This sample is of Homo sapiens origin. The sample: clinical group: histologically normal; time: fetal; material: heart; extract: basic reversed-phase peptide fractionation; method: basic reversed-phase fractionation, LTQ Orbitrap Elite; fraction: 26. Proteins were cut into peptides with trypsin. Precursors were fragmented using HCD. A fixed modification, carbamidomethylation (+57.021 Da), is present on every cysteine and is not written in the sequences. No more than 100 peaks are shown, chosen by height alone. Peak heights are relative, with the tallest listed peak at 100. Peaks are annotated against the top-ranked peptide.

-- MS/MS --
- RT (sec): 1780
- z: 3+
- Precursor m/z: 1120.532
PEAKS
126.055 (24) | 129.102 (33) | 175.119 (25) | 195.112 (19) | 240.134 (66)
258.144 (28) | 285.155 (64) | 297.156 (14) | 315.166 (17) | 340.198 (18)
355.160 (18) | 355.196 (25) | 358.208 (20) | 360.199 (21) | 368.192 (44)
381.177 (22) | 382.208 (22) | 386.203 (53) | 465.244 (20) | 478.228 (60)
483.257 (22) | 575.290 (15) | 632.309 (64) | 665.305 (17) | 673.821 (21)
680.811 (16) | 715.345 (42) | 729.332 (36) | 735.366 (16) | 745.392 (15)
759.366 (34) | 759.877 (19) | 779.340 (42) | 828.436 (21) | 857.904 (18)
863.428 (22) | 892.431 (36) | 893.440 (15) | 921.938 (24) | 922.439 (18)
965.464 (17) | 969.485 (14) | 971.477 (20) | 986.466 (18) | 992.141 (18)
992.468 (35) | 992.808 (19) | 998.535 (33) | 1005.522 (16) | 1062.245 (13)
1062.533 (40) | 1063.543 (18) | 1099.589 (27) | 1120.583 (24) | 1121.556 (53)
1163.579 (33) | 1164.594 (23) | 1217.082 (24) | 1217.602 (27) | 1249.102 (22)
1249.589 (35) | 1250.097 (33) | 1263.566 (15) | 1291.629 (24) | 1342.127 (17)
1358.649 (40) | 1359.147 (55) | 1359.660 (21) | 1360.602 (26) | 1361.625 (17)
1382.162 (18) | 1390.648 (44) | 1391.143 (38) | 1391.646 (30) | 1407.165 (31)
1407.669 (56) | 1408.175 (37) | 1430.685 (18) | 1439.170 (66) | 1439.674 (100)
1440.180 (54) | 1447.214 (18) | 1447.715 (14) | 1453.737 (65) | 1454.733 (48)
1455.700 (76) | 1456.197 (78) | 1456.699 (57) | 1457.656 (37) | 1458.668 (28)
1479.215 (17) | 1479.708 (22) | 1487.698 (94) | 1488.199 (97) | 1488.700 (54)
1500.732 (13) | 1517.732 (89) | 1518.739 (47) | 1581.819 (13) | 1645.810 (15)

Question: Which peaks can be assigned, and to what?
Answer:
175.119  y1
360.199  y4
575.290  y7
632.309  y8
779.340  y9
892.431  y10
1005.522  y11
1062.533  y12
1163.579  y13
1291.629  y14
1517.732  y16
759.366  y16++
1645.810  y17
1249.102  y26++
1342.127  y28++
1390.648  y29++
1439.170  y30++
1487.698  y31++
258.144  b2
315.166  b3
386.203  b4
483.257  b5
863.428  b9
1217.602  b13
857.904  b18++
921.938  b19++
715.345  y9-CH4SO
381.177  y9-H2O++
828.436  y10-CH4SO
998.535  y12-CH4SO
1099.589  y13-CH4SO
1453.737  y16-CH4SO
1358.649  y29-CH4SO++
1407.165  y30-CH4SO++
1455.700  y31-CH4SO++
240.134  b2-H2O
297.156  b3-H2O
368.192  b4-H2O
465.244  b5-H2O
358.208  a4
195.112  internal PP
355.160  internal EQP
355.196  internal PGLS
478.228  internal PPPGE
893.440  y10 13C
922.439  b19++ 13C
1063.543  y12 13C
1359.147  y29-CH4SO++ 13C
1359.660  y29-CH4SO++ 13C2
1391.143  y29++ 13C
1391.646  y29++ 13C2
1407.669  y30-CH4SO++ 13C
1408.175  y30-CH4SO++ 13C2
1439.674  y30++ 13C
1440.180  y30++ 13C2
1454.733  y16-CH4SO 13C
1456.197  y31-CH4SO++ 13C
1456.699  y31-CH4SO++ 13C2
1488.199  y31++ 13C
1488.700  y31++ 13C2
1518.739  y16 13C

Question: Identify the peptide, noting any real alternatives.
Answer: EKGAPPPGEPGLSHSGSEQPEQTGLLM[Oxidation]GGASGGAR, probability 0.99

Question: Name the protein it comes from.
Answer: Basal cell adhesion molecule (BCAM, P50895), residues 584 to 618.

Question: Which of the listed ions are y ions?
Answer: y1, y4, y7, y8, y9, y10, y11, y12, y13, y14, y16, y17, y26, y28, y29, y30 and y31.

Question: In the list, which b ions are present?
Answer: b2, b3, b4, b5, b9, b13, b18 and b19.